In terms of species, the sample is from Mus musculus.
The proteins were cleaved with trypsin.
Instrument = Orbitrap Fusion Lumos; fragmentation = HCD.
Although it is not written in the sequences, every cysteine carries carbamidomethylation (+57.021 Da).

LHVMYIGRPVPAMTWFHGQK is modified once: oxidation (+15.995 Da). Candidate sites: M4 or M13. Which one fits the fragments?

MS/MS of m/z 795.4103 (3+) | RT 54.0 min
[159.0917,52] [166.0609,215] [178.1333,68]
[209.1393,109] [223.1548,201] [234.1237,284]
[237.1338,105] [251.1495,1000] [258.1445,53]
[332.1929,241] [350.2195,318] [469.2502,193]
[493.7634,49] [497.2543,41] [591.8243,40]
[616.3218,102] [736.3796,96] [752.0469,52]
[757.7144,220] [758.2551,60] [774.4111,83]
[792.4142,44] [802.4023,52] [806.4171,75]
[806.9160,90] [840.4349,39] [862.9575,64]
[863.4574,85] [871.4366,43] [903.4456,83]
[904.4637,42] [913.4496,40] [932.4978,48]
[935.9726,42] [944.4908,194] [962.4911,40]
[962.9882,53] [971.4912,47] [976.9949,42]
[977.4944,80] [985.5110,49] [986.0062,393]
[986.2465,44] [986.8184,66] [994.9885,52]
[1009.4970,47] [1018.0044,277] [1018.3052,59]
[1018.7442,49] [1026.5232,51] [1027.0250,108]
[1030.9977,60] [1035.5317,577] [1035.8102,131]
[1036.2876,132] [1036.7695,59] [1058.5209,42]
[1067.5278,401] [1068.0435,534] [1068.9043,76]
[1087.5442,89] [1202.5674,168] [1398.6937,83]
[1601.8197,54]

M4 is the site: LHVM[Oxidation]YIGRPVPAMTWFHGQK. With the modification on M4 there is a fit to y16^2 at 944.4908, y10 at 1202.5674 and y12 at 1398.6937; with it on M13 there is not.

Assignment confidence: firm
Marked peaks: 159.0917 is imm(W), 209.1393 is internal HV-CO, 223.1548 is a2, 237.1338 is internal HV, 251.1495 is b2, 258.1445 is y2-NH3, 332.1929 is y3, 350.2195 is b3, 469.2502 is y4, 493.7634 is b8^2, 497.2543 is b4, 591.8243 is b10^2, 616.3218 is y5, 757.7144 is y19^3, 802.4023 is y6, 806.4171 is y14^2, 806.9160 is y14^2+i, 862.9575 is y15^2, 863.4574 is y15^2+i, 903.4456 is y7, 935.9726 is y16-NH3^2, 944.4908 is y16^2, 986.0062 is y17-CH4SO^2, 1009.4970 is y17-NH3^2, 1018.0044 is y17^2, 1027.0250 is b17^2, 1058.5209 is y18-H2O^2, 1067.5278 is y18^2, 1202.5674 is y10, 1398.6937 is y12